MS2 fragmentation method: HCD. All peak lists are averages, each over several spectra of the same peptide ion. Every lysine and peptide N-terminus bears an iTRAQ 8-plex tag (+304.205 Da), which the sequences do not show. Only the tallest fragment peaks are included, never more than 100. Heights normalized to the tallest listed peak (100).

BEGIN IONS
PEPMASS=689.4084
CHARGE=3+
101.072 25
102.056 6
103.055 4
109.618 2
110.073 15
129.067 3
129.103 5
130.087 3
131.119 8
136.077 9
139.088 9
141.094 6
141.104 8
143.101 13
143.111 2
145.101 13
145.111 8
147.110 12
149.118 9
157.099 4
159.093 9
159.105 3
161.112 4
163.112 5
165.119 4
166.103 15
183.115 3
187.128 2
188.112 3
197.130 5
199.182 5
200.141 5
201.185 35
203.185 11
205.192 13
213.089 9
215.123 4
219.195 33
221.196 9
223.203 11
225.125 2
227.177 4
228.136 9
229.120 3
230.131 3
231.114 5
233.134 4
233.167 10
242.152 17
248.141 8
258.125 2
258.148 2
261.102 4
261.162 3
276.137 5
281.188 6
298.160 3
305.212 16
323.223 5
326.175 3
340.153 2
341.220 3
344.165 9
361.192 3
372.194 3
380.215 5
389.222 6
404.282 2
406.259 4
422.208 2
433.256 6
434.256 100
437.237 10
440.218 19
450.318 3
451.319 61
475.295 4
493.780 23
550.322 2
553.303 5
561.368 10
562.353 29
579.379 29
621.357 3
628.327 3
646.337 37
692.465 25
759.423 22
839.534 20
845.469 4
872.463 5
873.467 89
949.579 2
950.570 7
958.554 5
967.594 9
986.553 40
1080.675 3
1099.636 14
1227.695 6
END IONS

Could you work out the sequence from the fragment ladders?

At charge 3+, a precursor m/z of 689.4084 gives a neutral mass of 2065.203 Da.

The y-ion series, read from the C-terminus, with a start of 19.018 (water plus a proton):
y1 451.319: +432.301 = K(+304.21)
y2 579.379: +128.060 = Q
y3 692.465: +113.086 = L/I
y4 839.534: +147.069 = F
y5 967.594: +128.060 = Q
y6 1080.675: +113.081 = L/I
Subtract the last y ion from the whole peptide (MH+): 985.54 = residues not identified by this step

b series | from N-terminus | start H+ (1.007):
b1 434.256: +433.249 = E with the terminal +304.21
b3 646.337: +212.081 = maybe D + P; order not shown
b4 759.423: +113.086 = L/I
b5 873.467: +114.044 = N
b6 986.553: +113.086 = L/I
b7 1099.636: +113.083 = L/I
b8 1227.695: +128.059 = Q

From these steps alone: E<212.081>LNLLQFLQK. Leu and Ile weigh the same, so both are written L.

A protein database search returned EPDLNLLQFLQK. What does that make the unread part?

212.081: PD, 212.080 by calculation
The peptide's calculated mass is 2065.203 Da.

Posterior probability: 99%
Labelled peaks: 101.072 is imm Q, 102.056 is imm E, 199.182 is LL-CO internal, 200.141 is LN-CO internal, 213.089 is PD internal, 227.177 is LL internal, 228.136 is LN internal, 229.120 is DL internal, 233.167 is FL-CO internal, 242.152 is LQ internal, 248.141 is QF-CO internal, 261.162 is FL internal, 276.137 is QF internal, 305.212 is cleaved tag, 326.175 is PDL internal, 341.220 is LNL internal, 389.222 is LQF internal, 406.259 is a1+, 434.256 is b1+, 440.218 is PDLN internal, 451.319 is y1+, 553.303 is PDLNL internal, 561.368 is y2-H2O+, 562.353 is y2-NH3+, 579.379 is y2+, 628.327 is b3-H2O+, 646.337 is b3+, 692.465 is y3+, 759.423 is b4+, 839.534 is y4+, 845.469 is a5+, 873.467 is b5+, 950.570 is y5-NH3+, 958.554 is a6+, 967.594 is y5+, 986.553 is b6+, 1080.675 is y6+, 1099.636 is b7+, 1227.695 is b8+